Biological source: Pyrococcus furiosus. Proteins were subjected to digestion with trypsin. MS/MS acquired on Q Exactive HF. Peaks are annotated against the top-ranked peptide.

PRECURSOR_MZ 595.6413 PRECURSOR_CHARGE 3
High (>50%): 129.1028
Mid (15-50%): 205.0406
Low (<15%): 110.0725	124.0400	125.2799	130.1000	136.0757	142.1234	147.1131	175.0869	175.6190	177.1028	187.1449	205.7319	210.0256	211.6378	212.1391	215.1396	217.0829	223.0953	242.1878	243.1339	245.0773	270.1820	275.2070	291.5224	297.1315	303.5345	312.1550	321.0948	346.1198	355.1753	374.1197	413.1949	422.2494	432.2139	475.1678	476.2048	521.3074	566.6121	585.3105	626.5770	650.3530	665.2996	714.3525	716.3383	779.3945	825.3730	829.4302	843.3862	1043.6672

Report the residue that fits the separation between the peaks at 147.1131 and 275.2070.
Between the peaks lies a gap of 128.0939, matching lysine (K), for which the residue mass is 128.0950.

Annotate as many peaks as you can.
ion	m/z
y1	147.11
y2	275.21
y3	422.25
y4	585.31
y5	714.35
y6	843.39
y10^2	665.30
b2	242.19
b7	829.43
y1-H2O	129.10
y4-CH4SO	521.31
y5-CH4SO	650.35
y6-CH4SO	779.39
y6-H2O	825.37
y6-H2O^2	413.19
immonium Y	136.08

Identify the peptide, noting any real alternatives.
IKLTDEEIEEYM[Oxidation]KK, near certain

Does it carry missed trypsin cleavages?
2 (after K2 and K13).

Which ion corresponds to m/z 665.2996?
The signal at m/z 665.2996 is annotated y10^2: the last 10 residues (DEEIEEYMKK), charge 2+.

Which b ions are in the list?
b2 and b7.

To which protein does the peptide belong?
DNA-directed RNA polymerase subunit Rpo1N (rpoA1, A0A5C0XPL7), residues 106 to 119 (not unique: other genes encoding it, 1).